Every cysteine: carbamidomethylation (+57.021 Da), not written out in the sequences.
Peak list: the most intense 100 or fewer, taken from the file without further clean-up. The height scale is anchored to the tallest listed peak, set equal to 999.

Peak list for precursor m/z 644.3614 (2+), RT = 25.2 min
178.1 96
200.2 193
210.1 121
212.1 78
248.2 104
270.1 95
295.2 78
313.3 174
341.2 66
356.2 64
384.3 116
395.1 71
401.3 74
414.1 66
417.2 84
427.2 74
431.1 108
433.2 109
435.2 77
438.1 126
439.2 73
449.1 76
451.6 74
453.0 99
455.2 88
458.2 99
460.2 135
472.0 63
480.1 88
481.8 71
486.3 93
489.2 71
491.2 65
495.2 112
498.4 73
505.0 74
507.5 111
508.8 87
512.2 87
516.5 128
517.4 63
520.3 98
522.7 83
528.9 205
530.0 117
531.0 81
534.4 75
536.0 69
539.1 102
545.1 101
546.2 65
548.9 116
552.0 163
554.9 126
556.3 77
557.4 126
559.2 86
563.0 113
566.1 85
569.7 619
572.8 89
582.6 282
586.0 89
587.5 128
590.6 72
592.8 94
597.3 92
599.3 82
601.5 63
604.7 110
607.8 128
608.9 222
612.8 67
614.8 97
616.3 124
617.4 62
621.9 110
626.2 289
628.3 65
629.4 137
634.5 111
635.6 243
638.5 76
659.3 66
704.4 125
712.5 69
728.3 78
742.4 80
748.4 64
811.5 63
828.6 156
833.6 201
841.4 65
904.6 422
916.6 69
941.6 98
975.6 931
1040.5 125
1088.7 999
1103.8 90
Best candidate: AKIAAEEDIVTK [almost certain]
Elemental formula: C56H98N14O20
Calculated mass: 1286.7082 Da
Precursor error: +0.1 ppm
Order taken from the database: E7-D8, T11-K12
Peak labels:
b2: 200.2
y2: 248.2
b3: 313.3
b4: 384.3
y8++: 453.0
y10++: 545.1
y5-H2O: 557.4
y11++: 608.9
parent-H2O++: 635.6
y6: 704.4
b8-NH3: 811.5
b8: 828.6
y7: 833.6
y8: 904.6
b9: 941.6
y9: 975.6
y10: 1088.7

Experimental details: Digestion was done with trypsin. Spectrometer: Orbitrap Fusion Lumos. Low-resolution MS/MS; allow 0.5 m/z on fragment masses.